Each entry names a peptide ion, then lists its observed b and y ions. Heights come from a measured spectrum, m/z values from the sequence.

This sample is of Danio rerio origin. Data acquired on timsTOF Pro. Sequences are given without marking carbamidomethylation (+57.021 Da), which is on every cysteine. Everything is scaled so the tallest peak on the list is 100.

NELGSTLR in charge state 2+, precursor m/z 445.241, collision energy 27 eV
	[244.093,31] b2
	[288.203,54] y2
	[357.177,17] b3
	[389.251,41] y3
	[476.283,65] y4
	[533.304,100] y5
	[646.388,58] y6
	[775.431,60] y7

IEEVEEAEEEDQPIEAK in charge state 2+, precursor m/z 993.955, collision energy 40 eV
	[218.150,25] y2
	[243.134,25] b2
	[347.193,68] y3
	[372.177,100] b3
	[460.277,12] y4
	[471.245,76] b4
	[557.329,65] y5
	[600.288,68] b5
	[685.388,35] y6
	[729.330,66] b6
	[800.367,28] b7
	[800.415,41] y7
	[929.410,32] b8
	[929.457,52] y8
	[1058.452,10] b9
	[1058.500,10] y9
	[1187.495,12] b10
	[1187.543,23] y10
	[1302.522,10] b11
	[1516.665,10] y13

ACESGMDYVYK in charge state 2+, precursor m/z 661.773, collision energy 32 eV
	[232.075,66] b2
	[310.176,60] y2
	[361.118,36] b3
	[409.245,37] y3
	[448.150,18] b4
	[505.171,12] b5
	[572.308,60] y4
	[636.212,11] b6
	[687.335,46] y5
	[751.239,22] b7
	[818.375,14] y6
	[875.397,44] y7
	[914.302,26] b8
	[962.429,100] y8
	[1091.471,37] y9

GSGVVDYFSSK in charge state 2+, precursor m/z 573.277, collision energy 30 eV
	[234.145,20] y2
	[301.151,47] b4
	[321.177,44] y3
	[400.219,25] b5
	[468.245,33] y4
	[631.309,73] y5
	[678.309,32] b7
	[746.336,80] y6
	[845.404,100] y7
	[944.472,17] y8
	[1001.494,24] y9

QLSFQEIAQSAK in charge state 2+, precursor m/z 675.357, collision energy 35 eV
	[218.150,38] y2
	[242.150,25] b2
	[305.182,69] y3
	[329.182,67] b3
	[433.241,100] y4
	[476.250,32] b4
	[504.278,97] y5
	[604.309,58] b5
	[617.362,47] y6
	[733.352,48] b6
	[746.404,31] y7
	[874.463,73] y8
	[1021.531,48] y9
	[1108.563,10] y10

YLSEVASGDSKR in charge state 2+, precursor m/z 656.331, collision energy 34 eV
	[277.155,52] b2
	[303.214,8] y2
	[364.187,32] b3
	[390.246,41] y3
	[493.229,25] b4
	[505.273,17] y4
	[562.294,9] y5
	[592.298,9] b5
	[649.326,18] y6
	[663.335,11] b6
	[720.363,6] y7
	[750.367,7] b7
	[819.432,4] y8
	[922.415,2] b9
	[948.474,13] y9
	[1009.447,2] b10
	[1035.506,100] y10
	[1137.542,6] b11
	[1148.591,6] y11

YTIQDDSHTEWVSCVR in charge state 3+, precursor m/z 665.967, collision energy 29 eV
	[265.118,26] b2
	[434.218,61] y3
	[480.707,87] b8++
	[521.250,76] y4
	[531.230,74] b9++
	[587.277,60] y9++
	[620.318,43] y5
	[621.288,31] b5
	[630.793,74] y10++
	[688.307,50] y11++
	[688.791,57] b11++
	[738.326,49] b12++
	[745.820,59] y12++
	[806.398,36] y6
	[809.849,66] y13++
	[866.391,30] y14++
	[916.915,100] y15++
	[935.440,21] y7
	[1036.488,27] y8

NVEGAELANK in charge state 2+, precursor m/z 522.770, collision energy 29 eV
	[261.156,79] y2
	[332.193,38] y3
	[445.277,100] y4
	[471.220,40] b5
	[600.262,28] b6
	[645.357,64] y6
	[702.378,76] y7
	[713.346,17] b7
	[831.421,46] y8

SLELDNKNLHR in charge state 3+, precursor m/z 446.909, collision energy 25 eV
	[312.178,59] y2
	[330.166,13] b3
	[334.204,36] y5++
	[391.225,71] y6++
	[425.262,41] y3
	[443.250,15] b4
	[448.738,94] y7++
	[505.281,42] y8++
	[539.305,88] y4
	[558.277,18] b5
	[569.802,100] y9++
	[626.344,20] y10++
	[667.400,48] y5
	[781.443,39] y6
	[896.470,28] y7
	[1009.554,4] y8

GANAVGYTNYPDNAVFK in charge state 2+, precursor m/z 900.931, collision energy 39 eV
	[243.109,62] b3
	[294.181,46] y2
	[314.146,100] b4
	[393.250,12] y3
	[413.214,78] b5
	[464.287,69] y4
	[470.236,80] b6
	[578.330,33] y5
	[633.299,19] b7
	[693.357,46] y6
	[734.347,38] b8
	[790.409,75] y7
	[848.390,9] b9
	[953.473,41] y8
	[1011.453,42] b10
	[1067.516,19] y9
	[1168.563,36] y10
	[1223.533,10] b12
	[1337.576,9] b13
	[1388.648,51] y12
	[1487.717,34] y13

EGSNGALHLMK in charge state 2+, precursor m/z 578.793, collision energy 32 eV
	[274.103,12] b3
	[278.153,35] y2
	[388.146,11] b4
	[391.237,51] y3
	[516.205,6] b6
	[528.296,100] y4
	[641.380,94] y5
	[712.417,31] y6
	[766.348,36] b8
	[769.439,42] y7
	[879.432,16] b9
	[883.482,5] y8
	[970.514,25] y9
	[1010.472,6] b10
	[1027.535,31] y10

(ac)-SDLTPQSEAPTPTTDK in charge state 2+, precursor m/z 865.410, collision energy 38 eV
	[245.077,50] b2
	[358.161,62] b3
	[363.187,36] y3
	[459.209,100] b4
	[464.235,64] y4
	[561.288,37] y5
	[662.336,31] y6
	[684.320,11] b6
	[759.388,17] y7
	[830.425,47] y8
	[900.395,39] b8
	[959.468,8] y9
	[971.432,20] b9
	[1046.500,23] y10
	[1174.559,8] y11
	[1271.611,25] y12